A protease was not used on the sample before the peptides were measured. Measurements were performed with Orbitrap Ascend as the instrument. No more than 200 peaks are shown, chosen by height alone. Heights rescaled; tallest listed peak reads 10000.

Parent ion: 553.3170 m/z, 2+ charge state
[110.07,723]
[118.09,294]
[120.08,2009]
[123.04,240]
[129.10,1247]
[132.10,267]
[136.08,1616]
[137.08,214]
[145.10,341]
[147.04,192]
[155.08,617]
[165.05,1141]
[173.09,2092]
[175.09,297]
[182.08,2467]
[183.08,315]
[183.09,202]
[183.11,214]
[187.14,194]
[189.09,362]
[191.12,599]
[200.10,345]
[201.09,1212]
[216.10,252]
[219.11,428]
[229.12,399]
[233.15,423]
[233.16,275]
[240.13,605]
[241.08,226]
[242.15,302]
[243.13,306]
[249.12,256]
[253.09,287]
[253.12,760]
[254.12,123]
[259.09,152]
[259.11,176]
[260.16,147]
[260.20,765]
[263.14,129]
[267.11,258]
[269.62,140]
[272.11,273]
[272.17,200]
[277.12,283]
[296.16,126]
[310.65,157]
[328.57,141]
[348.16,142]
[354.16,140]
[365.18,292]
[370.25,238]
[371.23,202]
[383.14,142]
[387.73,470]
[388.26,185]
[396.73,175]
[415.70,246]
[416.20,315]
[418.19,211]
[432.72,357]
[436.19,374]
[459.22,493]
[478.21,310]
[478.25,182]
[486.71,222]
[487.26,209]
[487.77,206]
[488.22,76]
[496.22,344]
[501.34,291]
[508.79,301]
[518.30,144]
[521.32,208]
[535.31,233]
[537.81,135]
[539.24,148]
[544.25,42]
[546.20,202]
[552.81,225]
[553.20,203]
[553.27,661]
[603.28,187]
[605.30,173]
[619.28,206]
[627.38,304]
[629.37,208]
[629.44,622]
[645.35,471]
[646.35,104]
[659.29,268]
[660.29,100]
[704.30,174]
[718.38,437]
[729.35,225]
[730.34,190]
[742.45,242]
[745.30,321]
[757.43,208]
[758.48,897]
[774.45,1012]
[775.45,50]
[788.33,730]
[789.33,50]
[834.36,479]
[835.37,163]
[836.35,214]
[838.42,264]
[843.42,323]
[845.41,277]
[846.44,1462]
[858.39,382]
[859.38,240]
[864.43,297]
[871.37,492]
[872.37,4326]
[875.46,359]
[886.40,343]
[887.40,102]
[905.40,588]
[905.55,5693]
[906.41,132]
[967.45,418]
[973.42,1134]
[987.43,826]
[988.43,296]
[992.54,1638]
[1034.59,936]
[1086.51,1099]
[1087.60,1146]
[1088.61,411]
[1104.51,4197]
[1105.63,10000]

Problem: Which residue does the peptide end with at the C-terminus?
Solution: Leucine or isoleucine, symbol L/I.

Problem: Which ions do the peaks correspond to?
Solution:
132.10	y1 +L
260.20	y2 +K
388.26	y3 +Q
501.34	y4 +I
629.44	y5 +K
758.48	y6 +E
905.55	y7 +F
1034.59	y8 +E
201.09	b2 +AE
348.16	b3 +F
605.30	b5 +EK
718.38	b6 +I
846.44	b7 +Q
487.77	b8++ +K
370.25	y3-H2O
371.23	y3-NH3
508.79	y8-H2O++
183.08	b2-H2O
173.09	a2
1105.63	prec
518.30	int. FEKI
120.08	imm(F)

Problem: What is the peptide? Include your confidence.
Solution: AEFEKIQKL
Match confidence: almost certain, 99%

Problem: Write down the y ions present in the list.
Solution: y1, y2, y3, y4, y5, y6, y7 and y8.

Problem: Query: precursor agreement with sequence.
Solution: The calculated m/z equals 553.3162; accordingly, the error equals +1.4 ppm.

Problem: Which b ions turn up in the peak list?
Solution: b2, b3, b5, b6, b7 and b8.

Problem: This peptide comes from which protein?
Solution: Protein mono-ADP-ribosyltransferase PARP16 (PARP16, Q8N5Y8), residues 103 to 111.